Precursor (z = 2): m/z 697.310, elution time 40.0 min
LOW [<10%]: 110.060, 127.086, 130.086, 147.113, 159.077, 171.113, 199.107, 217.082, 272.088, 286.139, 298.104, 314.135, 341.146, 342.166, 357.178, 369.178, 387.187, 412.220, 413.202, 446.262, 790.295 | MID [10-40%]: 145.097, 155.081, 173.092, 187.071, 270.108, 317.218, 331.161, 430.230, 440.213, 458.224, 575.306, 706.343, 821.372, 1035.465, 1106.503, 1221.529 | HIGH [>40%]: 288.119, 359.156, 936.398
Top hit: ATDAVDDMEEGLK
Estimated confidence: 99%
Other contenders: none found
Elemental formula: C56H92N14O25S | Backbone bonds with an ion: 10 of 12 | Protein match: Pre-rRNA-processing protein TSR1 homolog (TSR1, Q2NL82)
Ion assignments:
y1-NH3 130.086
a2 145.097
y1 147.113
b2-H2O 155.081
internal DA-CO 159.077
internal AV 171.113
b2 173.092
internal DA 187.071
internal TD 217.082
b3-H2O 270.108
internal DAV 286.139
b3 288.119
y3 317.218
a4 331.161
b4-H2O 341.146
b4 359.156
internal TDAV 387.187
a5 430.230
b5-H2O 440.213
y4 446.262
b5 458.224
y5 575.306
y6 706.343
y7 821.372
y8 936.398
y9 1035.465
y10 1106.503
y11 1221.529

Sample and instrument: The specimen is from Homo sapiens. Fragmentation mode: HCD.